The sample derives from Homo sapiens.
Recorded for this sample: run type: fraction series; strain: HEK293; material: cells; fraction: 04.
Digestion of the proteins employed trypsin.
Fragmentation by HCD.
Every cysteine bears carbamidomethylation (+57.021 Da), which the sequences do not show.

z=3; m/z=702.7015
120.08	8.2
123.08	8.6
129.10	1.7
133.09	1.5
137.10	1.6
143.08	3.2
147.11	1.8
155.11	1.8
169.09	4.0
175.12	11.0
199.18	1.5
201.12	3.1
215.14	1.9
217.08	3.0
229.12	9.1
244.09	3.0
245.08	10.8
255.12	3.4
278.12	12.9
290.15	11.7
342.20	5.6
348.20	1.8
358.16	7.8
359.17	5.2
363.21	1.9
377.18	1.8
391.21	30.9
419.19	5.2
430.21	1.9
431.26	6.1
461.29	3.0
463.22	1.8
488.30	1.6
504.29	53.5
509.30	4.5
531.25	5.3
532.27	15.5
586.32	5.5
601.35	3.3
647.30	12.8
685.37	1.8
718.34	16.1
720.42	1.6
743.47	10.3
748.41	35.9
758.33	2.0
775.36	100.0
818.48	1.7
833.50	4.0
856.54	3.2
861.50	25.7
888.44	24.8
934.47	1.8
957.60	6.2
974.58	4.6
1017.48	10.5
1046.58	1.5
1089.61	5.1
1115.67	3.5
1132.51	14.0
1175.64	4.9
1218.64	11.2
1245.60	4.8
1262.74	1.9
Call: [+43.0058]-PHIIPFILDEIGADIEDR, very high
Monoisotopic mass: 2105.0793 Da
Precursor error: +1.6 ppm
Share of listed intensity explained: 84%
Bond coverage: 16 of 17
From protein: Pyrroline-5-carboxylate reductase 1, mitochondrial (PYCR1, P32322)
Order not shown by the fragments: P1-H2
Interpreted peaks: 175.12: y1, 290.15: y2, 419.19: y3, 532.27: y4, 647.30: y5, 718.34: y6, 775.36: y7, 888.44: y8, 1017.48: y9, 1132.51: y10, 1245.60: y11, 278.12: b2, 391.21: b3, 504.29: b4, 601.35: b5, 748.41: b6, 861.50: b7, 431.26: b7++, 974.58: b8, 1089.61: b9, 1218.64: b10, 758.33: y7-NH3, 363.21: a3, 720.42: a6, 833.50: a7, 201.12: int LD-CO, 217.08: int DE-CO, 229.12: int LD, 244.09: int GAD, 245.08: int DE, 342.20: int ILD, 358.16: int LDE, 461.29: int HIIP, 586.32: int PFILD, 120.08: immonium F